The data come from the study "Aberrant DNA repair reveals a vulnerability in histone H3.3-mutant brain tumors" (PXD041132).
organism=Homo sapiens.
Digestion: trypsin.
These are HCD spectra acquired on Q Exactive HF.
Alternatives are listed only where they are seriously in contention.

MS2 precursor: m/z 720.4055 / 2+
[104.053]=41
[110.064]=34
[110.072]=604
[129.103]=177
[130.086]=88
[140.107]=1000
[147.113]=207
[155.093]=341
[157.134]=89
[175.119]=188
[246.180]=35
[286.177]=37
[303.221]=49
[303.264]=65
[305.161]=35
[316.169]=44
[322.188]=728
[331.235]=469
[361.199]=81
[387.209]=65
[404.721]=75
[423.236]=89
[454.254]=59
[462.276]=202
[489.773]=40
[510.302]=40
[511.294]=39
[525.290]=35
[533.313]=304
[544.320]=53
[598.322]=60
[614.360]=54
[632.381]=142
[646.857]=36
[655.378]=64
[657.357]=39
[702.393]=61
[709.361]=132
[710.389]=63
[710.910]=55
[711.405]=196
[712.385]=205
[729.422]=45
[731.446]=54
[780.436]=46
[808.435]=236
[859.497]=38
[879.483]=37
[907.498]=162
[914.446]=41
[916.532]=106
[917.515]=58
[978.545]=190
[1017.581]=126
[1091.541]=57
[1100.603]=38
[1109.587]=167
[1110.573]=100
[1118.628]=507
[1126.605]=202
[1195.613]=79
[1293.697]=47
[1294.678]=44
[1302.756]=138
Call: HK(+56.03)TTGQVVAMK(+56.03)K, probability 0.90
Modified residues: propionylation on K2 and propionylation on K11
Chemical formula: C63H110N18O18S
Calculated monoisotopic mass: 1438.7966 Da
Precursor mass error: -0.1 ppm
Explained intensity: 62%
Source protein: Cyclin-dependent kinase 1 (CDK1, P06493)
Protein positions: 23-34
Protein's organism: Homo sapiens
Observed mass: 1438.796 Da
Stretches of unproven order: G5-Q6
Assignments:
147.113,y_1
331.235,y_2
462.276,y_3
533.313,y_4
632.381,y_5
731.446,y_6
916.532,y_8
1017.581,y_9
1118.628,y_10
1302.756,y_11
322.188,b_2
423.236,b_3
709.361,b_6
808.435,b_7
404.721,b_7^2
907.498,b_8
454.254,b_8^2
978.545,b_9
489.773,b_9^2
1109.587,b_10
1293.697,b_11
129.103,y_1-18
130.086,y_1-17
305.161,b_2-17
780.436,a_7
711.405,prec-18^2
286.177,int K(+56.03)T
316.169,int MK(+56.03)
387.209,int AMK(+56.03)
104.053,M immonium
110.072,H immonium